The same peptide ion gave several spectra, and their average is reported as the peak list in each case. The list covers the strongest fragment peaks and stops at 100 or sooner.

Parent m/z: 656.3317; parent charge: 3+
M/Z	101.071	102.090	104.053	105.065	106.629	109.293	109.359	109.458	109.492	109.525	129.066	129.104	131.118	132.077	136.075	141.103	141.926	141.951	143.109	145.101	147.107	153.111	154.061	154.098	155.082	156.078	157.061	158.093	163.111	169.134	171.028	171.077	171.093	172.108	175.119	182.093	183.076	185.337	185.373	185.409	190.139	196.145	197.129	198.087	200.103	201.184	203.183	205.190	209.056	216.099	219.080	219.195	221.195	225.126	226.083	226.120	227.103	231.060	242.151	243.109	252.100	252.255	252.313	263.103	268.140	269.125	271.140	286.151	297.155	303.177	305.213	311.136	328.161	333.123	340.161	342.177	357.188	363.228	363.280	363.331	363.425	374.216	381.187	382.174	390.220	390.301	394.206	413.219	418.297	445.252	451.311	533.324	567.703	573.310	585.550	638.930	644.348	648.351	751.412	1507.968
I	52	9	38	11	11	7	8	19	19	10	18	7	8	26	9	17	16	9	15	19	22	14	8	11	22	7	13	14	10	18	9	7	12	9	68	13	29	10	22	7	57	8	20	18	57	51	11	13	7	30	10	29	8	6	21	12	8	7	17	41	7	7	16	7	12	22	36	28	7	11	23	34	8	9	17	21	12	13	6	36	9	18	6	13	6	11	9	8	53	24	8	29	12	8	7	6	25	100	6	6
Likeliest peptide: [iTRAQ8plex]-IDDMSSQLQ[Deamidated]AQAAQR
Match probability: 60%
Other contenders: [iTRAQ8plex]-IDDMSSQ[Deamidated]LQAQAAQR (prob. 40%)
Protein: Nascent polypeptide-associated complex subunit alpha-like protein 4 (At4g10480, Q9SZY1)
Annotated peaks, assuming the first: 101.07 [imm Q], 104.05 [imm M], 158.09 [y_1-NH3], 175.12 [y_1], 271.14 [int(AQA)], 286.15 [y_2-NH3], 303.18 [y_2], 305.21 [whole tag], 342.18 [int(AQAA)], 357.19 [y_3-NH3], 374.22 [y_3], 390.30 [a_1], 418.30 [b_1], 445.25 [y_4], 533.32 [b_2], 573.31 [y_5], 644.35 [y_6], 648.35 [b_3]

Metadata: The material is from Arabidopsis thaliana. MS/MS fragmentation: HCD.